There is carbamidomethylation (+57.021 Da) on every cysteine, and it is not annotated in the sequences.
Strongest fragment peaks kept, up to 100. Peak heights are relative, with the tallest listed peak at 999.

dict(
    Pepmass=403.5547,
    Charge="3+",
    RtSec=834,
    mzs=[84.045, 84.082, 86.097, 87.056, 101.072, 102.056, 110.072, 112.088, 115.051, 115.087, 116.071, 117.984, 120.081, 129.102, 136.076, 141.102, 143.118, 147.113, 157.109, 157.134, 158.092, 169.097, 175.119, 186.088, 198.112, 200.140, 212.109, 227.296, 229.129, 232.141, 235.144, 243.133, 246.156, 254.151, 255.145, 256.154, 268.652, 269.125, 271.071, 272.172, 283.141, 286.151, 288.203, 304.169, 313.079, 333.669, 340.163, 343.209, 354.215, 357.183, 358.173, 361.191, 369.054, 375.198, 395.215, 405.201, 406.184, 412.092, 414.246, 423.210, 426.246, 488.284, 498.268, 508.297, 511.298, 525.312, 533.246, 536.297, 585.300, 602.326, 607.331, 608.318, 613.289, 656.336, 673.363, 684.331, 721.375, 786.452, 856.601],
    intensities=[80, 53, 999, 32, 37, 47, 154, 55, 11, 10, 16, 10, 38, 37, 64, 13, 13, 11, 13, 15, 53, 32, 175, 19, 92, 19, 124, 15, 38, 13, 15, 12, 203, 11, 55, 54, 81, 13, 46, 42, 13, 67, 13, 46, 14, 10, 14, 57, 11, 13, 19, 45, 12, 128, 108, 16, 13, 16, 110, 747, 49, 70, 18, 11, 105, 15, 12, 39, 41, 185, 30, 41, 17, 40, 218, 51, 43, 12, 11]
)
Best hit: REHIANIEAR [99%]
Modified residues: none | Chemical formula: C50H85N19O16 | Theoretical neutral mass: 1207.6422 Da | Precursor mass error: +0.1 ppm | Explained intensity: 75% | Bonds covered: 8 of 9 | From protein: Ribonuclease E (rne, A1B6A5) | Location: 576-585 | Organism: Paracoccus denitrificans | Order not shown by the fragments: R1-E2
Matched peaks:
mz,ion
84.045,E-H2O immonium
86.097,L/I immonium
87.056,N immonium
102.056,E immonium
110.072,H immonium
112.088,R-NH3 immonium
157.109,y1-H2O
158.092,y1-NH3
175.119,y1
186.088,int AN
212.109,b3++
229.129,y2-NH3
243.133,int IE
246.156,y2
268.652,b4++
269.125,b2-NH3
286.151,b2
304.169,b5++
358.173,y3-NH3
361.191,b6++
375.198,y3
395.215,a3
405.201,b3-H2O
406.184,b3-NH3
423.210,b3
488.284,y4
508.297,a4
536.297,b4
585.300,y5-NH3
602.326,y5
607.331,b5
656.336,y6-NH3
673.363,y6
721.375,b6
786.452,y7

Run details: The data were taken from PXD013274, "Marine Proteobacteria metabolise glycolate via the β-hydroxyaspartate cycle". The specimen is from Paracoccus denitrificans PD1222. Sample details: strain: PD1222; material: cells; time: mid-exponential phase; extract: SDS lysate, tryptic peptides (SP3). Protein cleavage by trypsin. Source instrument: Q Exactive.